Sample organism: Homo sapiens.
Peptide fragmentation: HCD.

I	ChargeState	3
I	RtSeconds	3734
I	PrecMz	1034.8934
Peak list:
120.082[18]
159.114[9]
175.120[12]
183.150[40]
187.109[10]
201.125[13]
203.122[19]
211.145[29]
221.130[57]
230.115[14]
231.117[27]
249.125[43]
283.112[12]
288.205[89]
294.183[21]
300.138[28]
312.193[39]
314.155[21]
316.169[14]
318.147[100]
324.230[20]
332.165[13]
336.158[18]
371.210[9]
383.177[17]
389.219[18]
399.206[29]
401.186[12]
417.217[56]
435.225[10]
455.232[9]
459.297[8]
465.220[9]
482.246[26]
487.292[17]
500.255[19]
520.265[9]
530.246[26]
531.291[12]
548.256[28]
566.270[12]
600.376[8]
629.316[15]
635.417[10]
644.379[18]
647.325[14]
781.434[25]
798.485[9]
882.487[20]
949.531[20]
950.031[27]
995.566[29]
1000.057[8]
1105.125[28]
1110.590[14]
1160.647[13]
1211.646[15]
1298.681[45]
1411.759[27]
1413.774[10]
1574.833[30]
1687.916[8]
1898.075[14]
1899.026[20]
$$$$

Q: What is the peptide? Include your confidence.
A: TFSVMVTQPITPLLYISTDLTHLQDLR (0.99)

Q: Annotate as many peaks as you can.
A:
318.147 → b3-H2O
288.205 → y2
221.130 → a2
417.217 → b4-H2O
1298.681 → y11
249.125 → b2
183.150 → int PI-CO
312.193 → int PIT
1574.833 → y13
211.145 → int PI
995.566 → y8
1105.125 → y19++
548.256 → b5-H2O
1411.759 → y12
231.117 → b2-H2O
950.031 → y16++ iso1
781.434 → y6
294.183 → int PIT-H2O
314.155 → int MVT-H2O
949.531 → y16++
324.230 → int PLL
882.487 → y7
336.158 → b3
644.379 → y5
120.082 → Imm-F
487.292 → int PLLY
1211.646 → y10
1110.590 → y9
1898.075 → y16
230.115 → int TQ
647.325 → b6-H2O
332.165 → int MVT
1160.647 → y20-NH3++
201.125 → int VT
531.291 → y4
566.270 → b5
175.120 → y1
435.225 → b4
635.417 → int PITPLL
187.109 → int SV
159.114 → int SV-CO
465.220 → int FSVM
1000.057 → y17++
1687.916 → y14